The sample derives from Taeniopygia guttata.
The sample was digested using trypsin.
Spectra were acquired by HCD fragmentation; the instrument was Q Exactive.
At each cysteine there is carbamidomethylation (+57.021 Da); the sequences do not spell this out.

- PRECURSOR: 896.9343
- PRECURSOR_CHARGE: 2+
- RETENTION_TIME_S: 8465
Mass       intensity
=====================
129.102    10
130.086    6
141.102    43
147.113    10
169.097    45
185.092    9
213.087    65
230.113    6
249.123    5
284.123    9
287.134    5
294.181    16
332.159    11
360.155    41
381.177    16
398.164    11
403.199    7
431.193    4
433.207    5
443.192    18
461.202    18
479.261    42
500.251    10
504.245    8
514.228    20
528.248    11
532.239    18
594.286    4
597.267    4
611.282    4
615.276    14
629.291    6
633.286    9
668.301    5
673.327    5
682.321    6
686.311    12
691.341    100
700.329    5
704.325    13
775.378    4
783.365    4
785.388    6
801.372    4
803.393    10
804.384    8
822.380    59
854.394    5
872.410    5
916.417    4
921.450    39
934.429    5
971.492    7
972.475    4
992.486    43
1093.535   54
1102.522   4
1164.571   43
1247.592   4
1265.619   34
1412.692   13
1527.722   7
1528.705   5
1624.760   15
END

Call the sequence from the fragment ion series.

The 2+ precursor at m/z 896.9343 corresponds to a neutral mass of 1791.854 Da.

y fragments, read from the C-terminus, starting with one water and one proton (19.018):
y1 147.113: +128.095 = K
y2 294.181: +147.068 = F
y4 479.261: +185.080 = possibly A + N, or G + Q (order not shown)
y5 594.286: +115.025 = D
y6 691.341: +97.055 = P
y7 822.380: +131.039 = M
y8 921.450: +99.070 = V
y9 992.486: +71.036 = A
y10 1093.535: +101.049 = T
y11 1164.571: +71.036 = A
y12 1265.619: +101.048 = T
y13 1412.692: +147.073 = F
y14 1527.722: +115.030 = D
y15 1624.760: +97.038 = P
Interval from the last y ion to the full peptide (MH+): 168.10 = possibly A + P (order not shown)

The b series is read from the N-terminus and starts from a proton (1.007):
b2 169.097: +168.090 = possibly A + P (order not shown)
b4 381.177: +212.080 = possibly D + P (order not shown)
b5 528.248: +147.071 = F
b6 629.291: +101.043 = T
b7 700.329: +71.038 = A
b8 801.372: +101.043 = T
b9 872.410: +71.038 = A
b11 1102.522: +230.112 = possibly M + V (order not shown)

These singly charged ions give only part of the sequence: {168.090}PDFTATAVMPD{185.080}FK.

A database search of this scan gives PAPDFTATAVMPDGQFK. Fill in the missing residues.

168.090: PA, 168.090 by calculation
185.080: GQ, 185.080 by calculation
Whole peptide: calculated 1791.850 Da, measured 1791.854.

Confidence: very strong
Explained peaks: 129.102: y1-H2O; 130.086: y1-NH3; 141.102: a2; 147.113: y1; 169.097: b2; 185.092: internal-PD-CO; 213.087: internal-PD; 249.123: internal-FT; 284.123: internal-APD; 294.181: y2; 360.155: internal-PDF; 381.177: b4; 398.164: internal-PDGQ; 403.199: internal-TAVM; 431.193: internal-APDF; 461.202: internal-PDFT; 479.261: y4; 500.251: a5; 528.248: b5; 532.239: internal-PDFTA; 594.286: y5; 611.282: b6-H2O; 629.291: b6; 633.286: internal-PDFTAT; 673.327: y6-H2O; 682.321: b7-H2O; 691.341: y6; 700.329: b7; 783.365: b8-H2O; 801.372: b8; 822.380: y7; 872.410: b9; 921.450: y8; 992.486: y9; 1093.535: y10; 1102.522: b11; 1164.571: y11; 1265.619: y12; 1412.692: y13; 1527.722: y14; 1624.760: y15